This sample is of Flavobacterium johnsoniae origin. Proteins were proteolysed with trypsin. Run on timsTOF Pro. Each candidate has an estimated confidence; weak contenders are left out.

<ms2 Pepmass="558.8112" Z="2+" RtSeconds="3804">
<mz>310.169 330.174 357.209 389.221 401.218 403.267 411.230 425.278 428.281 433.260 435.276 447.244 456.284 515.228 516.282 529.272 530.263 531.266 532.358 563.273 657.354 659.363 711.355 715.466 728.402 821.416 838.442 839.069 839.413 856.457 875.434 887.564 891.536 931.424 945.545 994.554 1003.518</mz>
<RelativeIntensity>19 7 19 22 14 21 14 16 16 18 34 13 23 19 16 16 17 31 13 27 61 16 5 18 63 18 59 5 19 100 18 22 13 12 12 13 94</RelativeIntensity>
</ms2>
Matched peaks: 411.230: y3 | 657.354: y5 | 728.402: y6 | 856.457: y7 | 1003.518: y8 | 389.221: b3 | 838.442: y7-H2O | 839.413: y7-NH3
Candidate sequences:
* IFQAVFTYK [99%]
Theoretical neutral mass: 1115.6015 Da; Share of listed intensity explained: 47%; Bonds covered: 5 of 8; From protein: Phosphoglycerol transferase MdoB (SAMN05444388_1256, A0A1M6Y1X4); Position in protein: 164-172; Taxon: Flavobacterium johnsoniae; Precursor neutral mass: 1115.608 Da; Order not fixed by the main ion series: V5-F6, T7-K9